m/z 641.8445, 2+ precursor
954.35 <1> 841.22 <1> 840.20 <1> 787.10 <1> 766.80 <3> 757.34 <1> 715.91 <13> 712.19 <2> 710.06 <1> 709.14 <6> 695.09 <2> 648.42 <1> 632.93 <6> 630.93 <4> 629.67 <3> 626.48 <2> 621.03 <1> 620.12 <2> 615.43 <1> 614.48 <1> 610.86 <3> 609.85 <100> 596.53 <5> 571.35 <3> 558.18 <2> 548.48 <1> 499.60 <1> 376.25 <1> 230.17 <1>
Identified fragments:
m/z 571.35: b3 +[TMT6plex]-VLE
m/z 757.34: b4 +W
m/z 632.93: parent-18^2
Candidates, best first: {"[TMT6plex]-VLEWM[Oxidation]FGR": "90%"}
Precursor error: +0.1 ppm
Cleavages seen: 2 of 7
From protein: Phosphoenolpyruvate carboxykinase, cytosolic [GTP] (Pck1, Q9Z2V4)
Taxon: Mus musculus
Observed mass: 1281.674 Da
Residues whose order the peaks leave open: V1-E3, M5-R8

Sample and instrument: Sample organism: Mus musculus. Recorded for this sample: material: liver; strain: Collaborative Cross inbred strains (mixed); mixed: 10 Collaborative Cross mice of both sexes plus pooled reference channel. Peptides were generated by digestion with trypsin. Spectra were acquired by CID fragmentation; the instrument was Orbitrap Fusion Lumos. Expect fragment mass errors of up to 0.5 m/z.